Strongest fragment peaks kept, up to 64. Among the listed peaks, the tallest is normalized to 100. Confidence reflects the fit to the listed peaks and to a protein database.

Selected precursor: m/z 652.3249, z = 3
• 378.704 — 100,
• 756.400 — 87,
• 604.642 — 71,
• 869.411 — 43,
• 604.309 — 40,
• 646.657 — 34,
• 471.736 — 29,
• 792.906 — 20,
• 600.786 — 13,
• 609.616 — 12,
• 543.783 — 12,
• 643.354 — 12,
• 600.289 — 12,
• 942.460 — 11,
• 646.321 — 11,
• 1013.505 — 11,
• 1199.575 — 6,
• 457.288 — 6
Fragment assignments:
b8++ 378.70
b10++ 471.74
y11++ 600.29
y11++ M+1 600.79
parent-H2O+++ 646.32
parent-NH3+++ 646.66
b8 756.40
b10 942.46
b11 1013.51
y11 1199.58
Best match: DASRGGLVGQ(deam)APM(ox)PVPEEK (0.15); DASRGGLVGQAPM(ox)PVPEEK selected as M+1 (0.10)
Precursor neutral mass: 1953.953 Da

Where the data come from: Material from Homo sapiens was analysed. Paleoproteomic study of ancient dental calculus from 40 individuals at archaeological sites across the interior Tibetan Plateau, spanning the late Neolithic to the Imperial period, to trace the onset of dairy consumption. Individuals were grouped by whether they came from arable or non-arable (high-altitude steppe) regions. Extraction blanks and ancient sheep bone positive controls were processed with each of five extraction batches. Sample details: extract: SP3 protein extraction, tryptic peptides. Digestion protease: trypsin. MS instrument: Q Exactive.